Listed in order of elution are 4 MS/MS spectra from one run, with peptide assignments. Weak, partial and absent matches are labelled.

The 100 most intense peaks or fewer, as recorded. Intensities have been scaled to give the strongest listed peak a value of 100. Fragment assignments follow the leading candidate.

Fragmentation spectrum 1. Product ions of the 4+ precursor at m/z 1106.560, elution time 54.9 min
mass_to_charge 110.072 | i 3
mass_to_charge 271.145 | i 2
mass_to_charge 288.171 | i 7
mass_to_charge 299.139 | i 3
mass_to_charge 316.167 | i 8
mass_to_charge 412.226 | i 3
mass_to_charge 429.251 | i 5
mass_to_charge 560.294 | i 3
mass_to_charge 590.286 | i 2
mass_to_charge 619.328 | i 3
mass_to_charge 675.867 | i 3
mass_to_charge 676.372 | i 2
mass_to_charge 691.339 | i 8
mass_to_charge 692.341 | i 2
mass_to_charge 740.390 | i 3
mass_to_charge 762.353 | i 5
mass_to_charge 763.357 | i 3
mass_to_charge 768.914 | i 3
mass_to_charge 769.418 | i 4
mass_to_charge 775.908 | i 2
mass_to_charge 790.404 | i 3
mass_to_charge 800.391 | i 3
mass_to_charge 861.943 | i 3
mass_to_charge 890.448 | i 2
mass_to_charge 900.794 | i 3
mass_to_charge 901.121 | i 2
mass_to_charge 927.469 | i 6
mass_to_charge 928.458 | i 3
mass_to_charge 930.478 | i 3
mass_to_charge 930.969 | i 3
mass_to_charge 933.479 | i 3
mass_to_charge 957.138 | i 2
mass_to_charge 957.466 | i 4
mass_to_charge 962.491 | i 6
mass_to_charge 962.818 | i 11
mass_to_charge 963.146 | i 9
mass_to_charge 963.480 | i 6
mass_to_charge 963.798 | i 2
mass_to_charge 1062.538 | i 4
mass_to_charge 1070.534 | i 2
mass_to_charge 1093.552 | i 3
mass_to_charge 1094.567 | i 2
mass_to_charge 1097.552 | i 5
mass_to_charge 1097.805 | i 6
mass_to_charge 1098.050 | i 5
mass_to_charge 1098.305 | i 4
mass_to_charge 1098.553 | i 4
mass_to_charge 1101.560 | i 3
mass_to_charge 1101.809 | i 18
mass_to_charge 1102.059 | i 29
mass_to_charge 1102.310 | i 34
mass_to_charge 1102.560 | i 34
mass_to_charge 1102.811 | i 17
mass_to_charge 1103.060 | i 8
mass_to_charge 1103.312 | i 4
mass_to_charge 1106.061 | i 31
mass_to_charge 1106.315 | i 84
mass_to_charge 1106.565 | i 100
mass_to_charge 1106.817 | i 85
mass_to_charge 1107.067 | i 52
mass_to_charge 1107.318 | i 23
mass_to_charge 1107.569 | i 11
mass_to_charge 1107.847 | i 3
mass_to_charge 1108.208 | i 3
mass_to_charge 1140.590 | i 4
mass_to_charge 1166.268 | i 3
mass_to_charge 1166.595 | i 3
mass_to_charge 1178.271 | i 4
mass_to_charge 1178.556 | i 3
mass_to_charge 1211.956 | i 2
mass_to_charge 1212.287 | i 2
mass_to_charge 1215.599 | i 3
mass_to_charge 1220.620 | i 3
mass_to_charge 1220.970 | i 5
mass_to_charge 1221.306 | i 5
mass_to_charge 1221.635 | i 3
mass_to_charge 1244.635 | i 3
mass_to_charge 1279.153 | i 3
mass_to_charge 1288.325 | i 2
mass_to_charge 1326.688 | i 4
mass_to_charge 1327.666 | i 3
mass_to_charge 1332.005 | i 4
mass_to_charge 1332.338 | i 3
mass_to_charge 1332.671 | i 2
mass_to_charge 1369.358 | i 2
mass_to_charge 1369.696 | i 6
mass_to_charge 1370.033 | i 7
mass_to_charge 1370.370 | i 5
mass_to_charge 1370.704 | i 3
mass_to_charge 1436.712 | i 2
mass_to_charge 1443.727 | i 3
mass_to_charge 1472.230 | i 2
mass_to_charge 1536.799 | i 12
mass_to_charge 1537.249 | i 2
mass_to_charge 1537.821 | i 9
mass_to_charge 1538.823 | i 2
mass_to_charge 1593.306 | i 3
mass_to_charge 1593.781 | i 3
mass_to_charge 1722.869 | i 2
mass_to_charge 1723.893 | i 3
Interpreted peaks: 590.286 (y5), 691.339 (y6 +T), 790.404 (y7 +V), 927.469 (y8 +H), 1140.590 (y10 +NV), 1326.688 (y12 +SV), 1536.799 (y14 +PI), 768.914 (y14++), 1722.869 (y16 +GE), 861.943 (y16++), 930.478 (y17++ +H), 1093.552 (y19++ +YY), 1220.620 (y32+++), 1369.358 (y36+++), 1327.666 (y23-NH3++), 1102.059 (precursor-H2O++++), 1102.310 (precursor-NH3++++), 1106.565 (precursor++++), 110.072 (immonium H), 692.341 (y6 isotope), 769.418 (y14++ isotope), 1102.560 (precursor-NH3++++ isotope), 1102.811 (precursor-NH3++++ 2nd isotope), 1103.060 (precursor-NH3++++ 3rd isotope), 1106.817 (precursor++++ isotope), 1107.067 (precursor++++ 2nd isotope), 1107.318 (precursor++++ 3rd isotope), 1369.696 (y36+++ isotope), 1370.033 (y36+++ 2nd isotope), 1370.370 (y36+++ 3rd isotope)
Call: [Acetyl]-QFLMSDKPLHLEASLDKEIYYHGEPISVNVHVTNNTNK
P(correct): 98%
Theoretical neutral mass: 4422.1954 Da
Cleavages seen: 12 of 37
Protein: Beta-arrestin-1 (ARRB1, P49407)
Location: 189-226

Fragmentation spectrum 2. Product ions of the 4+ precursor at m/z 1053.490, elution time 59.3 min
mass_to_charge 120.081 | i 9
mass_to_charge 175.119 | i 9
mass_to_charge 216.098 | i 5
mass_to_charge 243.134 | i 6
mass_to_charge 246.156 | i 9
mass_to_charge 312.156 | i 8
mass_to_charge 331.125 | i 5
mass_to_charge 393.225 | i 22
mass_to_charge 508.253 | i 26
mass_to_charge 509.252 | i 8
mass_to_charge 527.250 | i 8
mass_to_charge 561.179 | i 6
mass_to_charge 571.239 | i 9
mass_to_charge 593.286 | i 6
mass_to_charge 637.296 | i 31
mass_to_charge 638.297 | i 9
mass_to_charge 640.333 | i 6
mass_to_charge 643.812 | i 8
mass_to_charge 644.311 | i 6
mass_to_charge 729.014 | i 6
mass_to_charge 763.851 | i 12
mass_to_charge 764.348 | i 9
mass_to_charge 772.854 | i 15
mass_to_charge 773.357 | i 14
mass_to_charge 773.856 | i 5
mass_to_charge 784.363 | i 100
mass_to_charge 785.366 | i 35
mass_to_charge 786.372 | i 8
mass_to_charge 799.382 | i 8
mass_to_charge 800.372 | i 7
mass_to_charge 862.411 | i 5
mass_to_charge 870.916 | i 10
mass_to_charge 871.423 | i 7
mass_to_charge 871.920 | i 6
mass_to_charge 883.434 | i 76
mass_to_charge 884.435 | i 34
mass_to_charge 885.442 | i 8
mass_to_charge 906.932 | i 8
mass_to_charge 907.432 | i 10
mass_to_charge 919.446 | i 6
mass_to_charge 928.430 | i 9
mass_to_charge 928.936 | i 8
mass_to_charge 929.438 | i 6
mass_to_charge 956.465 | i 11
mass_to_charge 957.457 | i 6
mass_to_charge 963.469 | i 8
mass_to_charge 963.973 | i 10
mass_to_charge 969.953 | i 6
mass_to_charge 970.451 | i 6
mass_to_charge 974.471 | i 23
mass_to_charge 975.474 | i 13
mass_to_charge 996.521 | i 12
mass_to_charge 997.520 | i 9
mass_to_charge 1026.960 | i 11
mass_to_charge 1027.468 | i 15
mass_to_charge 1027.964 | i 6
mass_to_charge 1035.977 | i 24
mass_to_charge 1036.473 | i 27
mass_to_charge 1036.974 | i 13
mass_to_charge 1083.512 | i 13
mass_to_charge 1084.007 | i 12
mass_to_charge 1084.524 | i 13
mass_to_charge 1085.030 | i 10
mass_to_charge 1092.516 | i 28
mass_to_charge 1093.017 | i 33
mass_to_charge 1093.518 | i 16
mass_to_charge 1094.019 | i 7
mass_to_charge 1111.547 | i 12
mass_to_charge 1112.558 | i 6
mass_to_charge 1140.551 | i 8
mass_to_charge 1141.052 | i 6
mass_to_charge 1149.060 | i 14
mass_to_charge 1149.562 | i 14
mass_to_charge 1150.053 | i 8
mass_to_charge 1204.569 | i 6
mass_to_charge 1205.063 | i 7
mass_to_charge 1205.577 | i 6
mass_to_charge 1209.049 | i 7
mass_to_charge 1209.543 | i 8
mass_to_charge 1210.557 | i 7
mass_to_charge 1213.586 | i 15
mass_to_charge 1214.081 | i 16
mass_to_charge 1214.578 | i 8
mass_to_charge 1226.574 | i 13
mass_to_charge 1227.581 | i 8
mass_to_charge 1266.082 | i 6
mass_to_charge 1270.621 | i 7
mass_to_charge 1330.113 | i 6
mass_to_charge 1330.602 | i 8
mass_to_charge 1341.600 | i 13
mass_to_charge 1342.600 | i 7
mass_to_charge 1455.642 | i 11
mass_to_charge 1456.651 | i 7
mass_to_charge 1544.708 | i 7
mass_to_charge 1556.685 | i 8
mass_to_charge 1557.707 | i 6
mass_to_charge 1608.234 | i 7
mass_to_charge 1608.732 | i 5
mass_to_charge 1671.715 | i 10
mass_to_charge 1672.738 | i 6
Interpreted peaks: 175.119 (y1 +R), 246.156 (y2 +A), 393.225 (y3 +F), 508.253 (y4 +D), 637.296 (y5 +E), 784.363 (y6 +F), 883.434 (y7 +V), 996.521 (y8 +I), 1111.547 (y9 +D), 1226.574 (y10 +D), 1341.600 (y11 +D), 1455.642 (y12 +N), 1556.685 (y13 +T), 1671.715 (y14 +D), 974.471 (b8), 1544.708 (b13), 772.854 (b13++), 870.916 (b15++ +PV), 928.430 (b16++ +D), 1035.977 (b18++ +TN), 1092.516 (b19++ +L), 1149.060 (b20++ +I), 1213.586 (b21++ +E), 956.465 (b8-H2O), 763.851 (b13-H2O++), 969.953 (b17-H2O++), 1026.960 (b18-H2O++), 1027.468 (b18-NH3++), 1083.512 (b19-H2O++), 1140.551 (b20-NH3++), 1204.569 (b21-H2O++), 216.098 (int. TN), 243.134 (int. IE), 312.156 (int. PVD), 331.125 (int. DTN), 527.250 (int. PVDTN), 571.239 (int. PENET), 640.333 (int. PVDTNL), 120.081 (immonium F), 509.252 (y4 isotope), 638.297 (y5 isotope), 764.348 (b13-H2O++ isotope), 773.357 (b13++ isotope), 773.856 (b13++ 2nd isotope), 785.366 (y6 isotope), 786.372 (y6 2nd isotope), 871.423 (b15++ isotope), 871.920 (b15++ 2nd isotope), 884.435 (y7 isotope), 885.442 (y7 2nd isotope), 928.936 (b16++ isotope), 929.438 (b16++ 2nd isotope), 970.451 (b17-H2O++ isotope), 975.474 (b8 isotope), 997.520 (y8 isotope), 1027.964 (b18-NH3++ isotope), 1036.473 (b18++ isotope), 1036.974 (b18++ 2nd isotope), 1084.007 (b19-H2O++ isotope), 1093.017 (b19++ isotope), 1093.518 (b19++ 2nd isotope), 1094.019 (b19++ 3rd isotope), 1112.558 (y9 isotope), 1141.052 (b20-NH3++ isotope), 1149.562 (b20++ isotope), 1205.063 (b21-H2O++ isotope), 1214.081 (b21++ isotope), 1214.578 (b21++ 2nd isotope), 1227.581 (y10 isotope), 1342.600 (y11 isotope), 1456.651 (y12 isotope)
Call: EEPPHREVPENETPVDTNLIELDTNDDDIVFEDFAR via the M+1 peak
P(correct): 80%
Competing matches: EEPPHREVPENETPVDTNLIELDTN[Deamidated]DDDIVFEDFAR (5%)
Protein: Beta-arrestin-1 (ARRB1, P49407)
Location: 358-393

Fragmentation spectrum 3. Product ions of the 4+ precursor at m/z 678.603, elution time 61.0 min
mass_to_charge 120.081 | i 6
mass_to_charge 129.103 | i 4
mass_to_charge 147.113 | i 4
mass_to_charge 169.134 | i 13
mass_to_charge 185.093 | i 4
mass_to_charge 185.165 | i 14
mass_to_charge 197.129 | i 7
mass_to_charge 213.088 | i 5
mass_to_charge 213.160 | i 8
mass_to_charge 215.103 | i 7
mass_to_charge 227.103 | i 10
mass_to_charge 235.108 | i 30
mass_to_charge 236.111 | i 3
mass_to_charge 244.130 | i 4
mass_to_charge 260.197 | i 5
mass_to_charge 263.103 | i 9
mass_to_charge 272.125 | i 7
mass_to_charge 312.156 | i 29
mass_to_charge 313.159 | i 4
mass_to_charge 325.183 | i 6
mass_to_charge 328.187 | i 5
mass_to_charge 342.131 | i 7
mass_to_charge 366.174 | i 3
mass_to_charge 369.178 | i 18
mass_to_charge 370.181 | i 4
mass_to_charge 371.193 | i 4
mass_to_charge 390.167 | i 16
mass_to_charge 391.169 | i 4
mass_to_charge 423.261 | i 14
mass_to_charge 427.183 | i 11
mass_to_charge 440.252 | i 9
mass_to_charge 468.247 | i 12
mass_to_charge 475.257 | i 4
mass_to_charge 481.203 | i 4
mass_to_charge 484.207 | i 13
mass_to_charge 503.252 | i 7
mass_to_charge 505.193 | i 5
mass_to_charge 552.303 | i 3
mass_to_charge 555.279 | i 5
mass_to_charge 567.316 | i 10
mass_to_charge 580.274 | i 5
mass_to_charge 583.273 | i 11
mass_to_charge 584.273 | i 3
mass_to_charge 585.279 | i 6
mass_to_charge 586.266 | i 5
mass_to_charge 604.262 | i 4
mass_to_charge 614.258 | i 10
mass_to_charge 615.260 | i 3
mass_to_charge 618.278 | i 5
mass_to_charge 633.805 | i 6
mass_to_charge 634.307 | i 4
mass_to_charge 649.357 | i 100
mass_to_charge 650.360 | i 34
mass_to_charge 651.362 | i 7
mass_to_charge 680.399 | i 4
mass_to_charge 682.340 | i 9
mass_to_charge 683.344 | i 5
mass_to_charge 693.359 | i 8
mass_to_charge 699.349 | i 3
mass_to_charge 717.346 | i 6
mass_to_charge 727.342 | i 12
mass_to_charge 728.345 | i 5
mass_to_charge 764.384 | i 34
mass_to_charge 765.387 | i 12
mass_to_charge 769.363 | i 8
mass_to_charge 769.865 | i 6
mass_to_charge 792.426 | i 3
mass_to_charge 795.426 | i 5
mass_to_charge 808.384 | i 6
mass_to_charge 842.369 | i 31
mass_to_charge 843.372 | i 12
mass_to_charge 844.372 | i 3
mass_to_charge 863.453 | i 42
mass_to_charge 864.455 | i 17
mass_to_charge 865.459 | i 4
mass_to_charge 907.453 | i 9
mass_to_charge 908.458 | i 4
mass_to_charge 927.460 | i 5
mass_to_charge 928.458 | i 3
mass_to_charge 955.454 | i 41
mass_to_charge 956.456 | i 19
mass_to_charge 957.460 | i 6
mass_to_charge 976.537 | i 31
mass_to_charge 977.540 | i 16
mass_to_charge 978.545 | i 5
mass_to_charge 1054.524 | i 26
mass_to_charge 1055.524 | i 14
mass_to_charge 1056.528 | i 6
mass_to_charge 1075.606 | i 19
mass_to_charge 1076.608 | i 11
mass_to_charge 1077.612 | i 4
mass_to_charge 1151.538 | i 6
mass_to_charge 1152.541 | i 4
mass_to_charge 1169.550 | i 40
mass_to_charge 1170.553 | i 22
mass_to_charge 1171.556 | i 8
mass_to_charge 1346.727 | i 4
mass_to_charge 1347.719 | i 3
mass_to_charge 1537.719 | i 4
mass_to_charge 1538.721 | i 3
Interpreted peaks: 147.113 (y1 +K), 260.197 (y2 +L), 423.261 (y3 +Y), 552.303 (y4 +E), 649.357 (y5 +P), 325.183 (y5++), 764.384 (y6 +D), 863.453 (y7 +V), 976.537 (y8 +L), 1075.606 (y9 +V), 1346.727 (y12 +DGV), 263.103 (b2 +DF), 614.258 (b5 +VDH), 727.342 (b6 +I), 842.369 (b7 +D), 955.454 (b8 +L), 1054.524 (b9 +V), 1169.550 (b10 +D), 585.279 (b10++), 633.805 (b11++ +P), 1537.719 (b14 +VDG), 769.363 (b14++), 129.103 (y1-H2O), 1151.538 (b10-H2O), 235.108 (a2), 586.266 (a5), 699.349 (a6), 927.460 (a8), 169.134 (int. PV-CO), 185.093 (int. DP-CO), 185.165 (int. LV-CO), 197.129 (int. PV), 213.088 (int. DP), 213.160 (int. LV), 215.103 (int. VD), 227.103 (int. PE), 272.125 (int. VDG), 312.156 (int. VDP), 328.187 (int. DLV), 342.131 (int. DPE), 369.178 (int. PVDG), 371.193 (int. VDGV), 390.167 (int. PEY), 427.183 (int. DPVD), 468.247 (int. PVDGV), 481.203 (int. DHID), 503.252 (int. PEYL), 505.193 (int. DPEY), 567.316 (int. PVDGVV), 120.081 (immonium F), 236.111 (a2 isotope), 313.159 (int. VDP isotope), 370.181 (int. PVDG isotope), 391.169 (int. PEY isotope), 615.260 (b5 isotope), 634.307 (b11++ isotope), 650.360 (y5 isotope), 651.362 (y5 2nd isotope), 728.345 (b6 isotope), 765.387 (y6 isotope), 769.865 (b14++ isotope), 843.372 (b7 isotope), 844.372 (b7 2nd isotope), 864.455 (y7 isotope), 865.459 (y7 2nd isotope), 928.458 (a8 isotope), 956.456 (b8 isotope), 957.460 (b8 2nd isotope), 977.540 (y8 isotope), 978.545 (y8 2nd isotope), 1055.524 (b9 isotope), 1056.528 (b9 2nd isotope), 1076.608 (y9 isotope), 1077.612 (y9 2nd isotope), 1152.541 (b10-H2O isotope), 1170.553 (b10 isotope), 1171.556 (b10 2nd isotope), 1347.719 (y12 isotope), 1538.721 (b14 isotope)
Call: DFVDHIDLVDPVDGVVLVDPEYLK
P(correct): 99%
Theoretical neutral mass: 2710.3742 Da
Cleavages seen: 19 of 23
Protein: Beta-arrestin-1 (ARRB1, P49407)
Location: 26-49

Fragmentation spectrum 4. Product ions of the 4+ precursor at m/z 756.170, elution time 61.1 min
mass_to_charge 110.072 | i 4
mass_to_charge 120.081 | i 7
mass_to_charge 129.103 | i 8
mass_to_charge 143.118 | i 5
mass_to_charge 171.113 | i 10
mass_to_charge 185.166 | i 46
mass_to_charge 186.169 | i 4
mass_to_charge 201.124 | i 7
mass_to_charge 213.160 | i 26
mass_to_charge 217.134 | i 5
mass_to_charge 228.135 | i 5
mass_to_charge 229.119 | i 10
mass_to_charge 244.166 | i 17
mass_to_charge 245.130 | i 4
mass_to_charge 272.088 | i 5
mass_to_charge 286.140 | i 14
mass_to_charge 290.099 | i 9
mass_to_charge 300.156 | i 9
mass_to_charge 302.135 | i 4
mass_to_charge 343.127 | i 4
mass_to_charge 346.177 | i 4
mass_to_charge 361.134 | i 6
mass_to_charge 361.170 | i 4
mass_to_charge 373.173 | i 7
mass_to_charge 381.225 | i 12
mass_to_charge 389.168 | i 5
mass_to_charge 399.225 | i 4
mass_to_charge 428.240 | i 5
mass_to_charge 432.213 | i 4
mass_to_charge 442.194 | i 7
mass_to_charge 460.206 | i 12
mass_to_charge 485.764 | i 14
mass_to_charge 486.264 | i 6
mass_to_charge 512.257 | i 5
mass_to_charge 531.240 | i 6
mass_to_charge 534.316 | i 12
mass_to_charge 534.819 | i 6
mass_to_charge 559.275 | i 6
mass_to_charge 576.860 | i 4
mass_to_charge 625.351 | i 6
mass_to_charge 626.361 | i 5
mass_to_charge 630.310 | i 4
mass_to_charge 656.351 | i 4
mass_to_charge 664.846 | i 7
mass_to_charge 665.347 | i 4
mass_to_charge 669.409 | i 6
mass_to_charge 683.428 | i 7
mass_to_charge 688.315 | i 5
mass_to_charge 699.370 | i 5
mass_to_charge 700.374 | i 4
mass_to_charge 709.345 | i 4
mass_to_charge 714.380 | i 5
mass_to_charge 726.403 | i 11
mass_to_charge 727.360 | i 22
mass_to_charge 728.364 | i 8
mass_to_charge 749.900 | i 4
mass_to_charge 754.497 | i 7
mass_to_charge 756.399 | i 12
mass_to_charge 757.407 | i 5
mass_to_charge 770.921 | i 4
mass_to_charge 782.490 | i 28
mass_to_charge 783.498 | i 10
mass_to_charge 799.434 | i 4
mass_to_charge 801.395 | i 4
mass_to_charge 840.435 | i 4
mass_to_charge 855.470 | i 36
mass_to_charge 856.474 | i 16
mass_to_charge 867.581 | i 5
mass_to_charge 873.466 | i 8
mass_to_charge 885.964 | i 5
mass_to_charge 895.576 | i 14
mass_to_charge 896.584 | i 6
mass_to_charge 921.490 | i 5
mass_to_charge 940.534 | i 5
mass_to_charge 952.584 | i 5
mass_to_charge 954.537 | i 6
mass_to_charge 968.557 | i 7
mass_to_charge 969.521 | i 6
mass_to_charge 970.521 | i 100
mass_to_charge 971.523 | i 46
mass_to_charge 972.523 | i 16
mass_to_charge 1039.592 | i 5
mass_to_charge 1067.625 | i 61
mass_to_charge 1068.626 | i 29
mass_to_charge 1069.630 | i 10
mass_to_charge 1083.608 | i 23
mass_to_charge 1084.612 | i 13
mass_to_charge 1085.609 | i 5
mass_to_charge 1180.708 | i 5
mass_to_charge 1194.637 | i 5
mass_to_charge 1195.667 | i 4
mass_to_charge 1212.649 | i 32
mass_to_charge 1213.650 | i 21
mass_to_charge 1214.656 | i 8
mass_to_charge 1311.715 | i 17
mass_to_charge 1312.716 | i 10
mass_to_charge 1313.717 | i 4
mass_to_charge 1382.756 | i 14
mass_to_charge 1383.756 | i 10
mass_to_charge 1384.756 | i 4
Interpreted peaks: 244.166 (y2 +PK), 381.225 (y3 +H), 625.351 (y5 +LM), 726.403 (y6 +T), 873.466 (y7 +F), 970.521 (y8 +P), 485.764 (y8++), 1083.608 (y9 +L), 1212.649 (y10 +E), 1311.715 (y11 +V), 1382.756 (y12 +A), 885.964 (y16++), 921.490 (y17++ +A), 213.160 (b2 +LV), 669.409 (b7), 782.490 (b8 +L), 895.576 (b9 +L), 1067.625 (b11 +GD), 534.316 (b11++), 1180.708 (b12 +L), 770.921 (b16++), 129.103 (y1-H2O), 1194.637 (y10-H2O), 185.166 (a2), 754.497 (a8), 867.581 (a9), 143.118 (int. GL-CO), 171.113 (int. GL), 201.124 (int. DL-CO), 217.134 (int. PF-CO), 228.135 (int. GGL), 229.119 (int. DL), 245.130 (int. PF), 272.088 (int. SSD-H2O), 286.140 (int. LGD), 290.099 (int. SSD), 300.156 (int. DLA), 302.135 (int. SDV), 346.177 (int. PFT), 361.134 (int. ASSD), 373.173 (int. SDVA), 389.168 (int. SSDV), 399.225 (int. LLGD), 727.360 (int. PFTLMH), 110.072 (immonium H), 120.081 (immonium F), 186.169 (a2 isotope), 486.264 (y8++ isotope), 534.819 (b11++ isotope), 728.364 (int. PFTLMH isotope), 783.498 (b8 isotope), 896.584 (b9 isotope), 971.523 (y8 isotope), 972.523 (y8 2nd isotope), 1068.626 (b11 isotope), 1069.630 (b11 2nd isotope), 1084.612 (y9 isotope), 1085.609 (y9 2nd isotope), 1213.650 (y10 isotope), 1214.656 (y10 2nd isotope), 1312.716 (y11 isotope), 1313.717 (y11 2nd isotope), 1383.756 (y12 isotope), 1384.756 (y12 2nd isotope)
Call: LVVSRGGLLGDLASSDVAVELPFTLMHPK
P(correct): 99%
Theoretical neutral mass: 3020.6369 Da
Cleavages seen: 18 of 28
Protein: Beta-arrestin-1 (ARRB1, P49407)
Location: 327-355

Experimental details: This sample is of Homo sapiens origin. Enzyme: trypsin. Ions fragmented via HCD.